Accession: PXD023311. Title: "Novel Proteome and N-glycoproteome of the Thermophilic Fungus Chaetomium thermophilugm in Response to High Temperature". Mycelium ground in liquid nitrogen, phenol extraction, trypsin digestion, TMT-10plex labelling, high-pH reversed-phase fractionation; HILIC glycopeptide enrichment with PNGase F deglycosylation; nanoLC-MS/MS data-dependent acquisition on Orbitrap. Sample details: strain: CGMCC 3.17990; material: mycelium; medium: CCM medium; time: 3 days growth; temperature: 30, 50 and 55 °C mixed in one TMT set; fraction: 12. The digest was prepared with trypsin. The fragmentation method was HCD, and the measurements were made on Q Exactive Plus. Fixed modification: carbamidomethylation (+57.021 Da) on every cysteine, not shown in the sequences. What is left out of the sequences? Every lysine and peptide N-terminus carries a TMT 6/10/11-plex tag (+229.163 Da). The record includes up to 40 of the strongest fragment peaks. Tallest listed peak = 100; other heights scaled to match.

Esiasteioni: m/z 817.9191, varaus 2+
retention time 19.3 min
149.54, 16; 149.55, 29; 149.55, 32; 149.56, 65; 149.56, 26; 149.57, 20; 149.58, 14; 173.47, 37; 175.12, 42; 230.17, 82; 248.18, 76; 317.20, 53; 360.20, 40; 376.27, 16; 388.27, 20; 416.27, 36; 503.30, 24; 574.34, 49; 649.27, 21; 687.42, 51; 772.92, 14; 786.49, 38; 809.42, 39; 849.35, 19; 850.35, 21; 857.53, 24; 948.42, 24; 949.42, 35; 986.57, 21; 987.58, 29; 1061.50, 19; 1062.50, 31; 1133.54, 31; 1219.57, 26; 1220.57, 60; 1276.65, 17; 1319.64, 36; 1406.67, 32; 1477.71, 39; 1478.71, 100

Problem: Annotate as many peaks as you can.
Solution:
ion	m/z
y1	175.12
y3	360.20
y5	649.27
y7	849.35
y8	948.42
y9	1061.50
y11	1219.57
b1	317.20
b2	416.27
b3	503.30
b4	574.34
b5	687.42
b6	786.49
b7	857.53
b8	986.57
a2	388.27
whole tag	230.17
y7 iso1	850.35

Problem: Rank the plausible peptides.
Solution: {"SVSAIVAECEGQR": "firm"}

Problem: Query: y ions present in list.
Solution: y1, y3, y5, y7, y8, y9 and y11.

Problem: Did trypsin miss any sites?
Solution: No missed cleavages.

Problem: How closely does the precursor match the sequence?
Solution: The expected m/z is 817.9221, making the error -3.7 ppm.

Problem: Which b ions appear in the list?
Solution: b1, b2, b3, b4, b5, b6, b7 and b8.